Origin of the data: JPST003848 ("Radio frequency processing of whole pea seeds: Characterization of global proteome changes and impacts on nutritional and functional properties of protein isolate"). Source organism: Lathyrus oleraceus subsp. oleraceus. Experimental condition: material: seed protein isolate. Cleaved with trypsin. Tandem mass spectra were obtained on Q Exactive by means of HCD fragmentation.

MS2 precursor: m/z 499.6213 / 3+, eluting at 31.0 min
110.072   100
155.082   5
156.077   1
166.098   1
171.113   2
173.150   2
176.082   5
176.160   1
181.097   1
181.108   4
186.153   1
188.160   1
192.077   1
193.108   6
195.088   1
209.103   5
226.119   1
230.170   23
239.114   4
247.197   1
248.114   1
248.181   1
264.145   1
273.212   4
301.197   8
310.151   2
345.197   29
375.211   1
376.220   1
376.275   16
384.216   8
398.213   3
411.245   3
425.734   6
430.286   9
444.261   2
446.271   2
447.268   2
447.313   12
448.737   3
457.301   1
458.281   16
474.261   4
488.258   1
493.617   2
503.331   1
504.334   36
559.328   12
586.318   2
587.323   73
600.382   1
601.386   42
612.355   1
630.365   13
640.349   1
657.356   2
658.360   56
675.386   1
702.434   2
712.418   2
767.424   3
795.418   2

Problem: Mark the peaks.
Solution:
110.072,immonium H
587.323,b3
658.360,b4
601.386,y4
504.334,y3
345.197,b1
230.170,whole tag
458.281,b2
376.275,y1
630.365,a4
559.328,a3
447.313,y2
430.286,a2
301.197,y4++
209.103,internal AH
155.082,internal PG
239.114,internal HT
181.108,internal AH-CO
398.213,b5++
448.737,b6++
767.424,a5
411.245,y6-H2O++
795.418,b5
702.434,y5
493.617,precursor-H2O+++
310.151,internal AHT
226.119,internal PGA
488.258,b7-H2O++
640.349,b4-H2O

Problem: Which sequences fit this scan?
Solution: [TMT6plex]-DIEAHTPGAK[TMT6plex]
Confidence: 0.99

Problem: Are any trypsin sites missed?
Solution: It has none.

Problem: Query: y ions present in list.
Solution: y1, y2, y3, y4 and y5.